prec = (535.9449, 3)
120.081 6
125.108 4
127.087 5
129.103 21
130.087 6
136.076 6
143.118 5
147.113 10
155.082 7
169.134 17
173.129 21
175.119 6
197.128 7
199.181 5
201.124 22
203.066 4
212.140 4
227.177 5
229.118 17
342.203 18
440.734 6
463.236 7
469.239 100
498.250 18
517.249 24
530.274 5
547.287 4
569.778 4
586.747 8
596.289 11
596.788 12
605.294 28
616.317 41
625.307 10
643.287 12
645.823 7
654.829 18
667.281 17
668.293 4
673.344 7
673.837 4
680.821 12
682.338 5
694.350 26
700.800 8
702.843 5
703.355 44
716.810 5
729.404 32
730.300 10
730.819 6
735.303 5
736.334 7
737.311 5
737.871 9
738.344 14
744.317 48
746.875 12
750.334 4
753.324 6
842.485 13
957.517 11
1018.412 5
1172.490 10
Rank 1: LSPVAEEFRDRMR (prob. 0.99)
Molecular formula: C68H112N22O21S; Precursor error: +2.2 ppm; Matched intensity: 42%; Cleavages seen: 7 of 12; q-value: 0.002; Stretches of unproven order: F8-M12
Peak labels: 469.239: y_11+++, 703.355: y_11++, 605.294: y_9++, 694.350: y_11-H2O++, 201.124: b_2+, 173.129: a_2+, 498.250: y_12+++, 654.829: y_10++, 596.788: y_9-NH3++, 746.875: y_12++, 596.289: y_9-H2O++, 737.871: y_12-H2O++, 645.823: y_10-H2O++, 120.081: F immonium, 175.119: y_1+, 440.734: y_6++, 530.274: p-NH3+++, 569.778: y_8++

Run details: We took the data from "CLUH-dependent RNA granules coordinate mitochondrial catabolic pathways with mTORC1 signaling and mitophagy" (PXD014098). Derived from Mus musculus. Recorded for this sample: material: primary hepatocytes; genotype: liver-specific Cluh knockout. Digest: trypsin. Tandem mass spectra were obtained on Q Exactive by means of HCD fragmentation.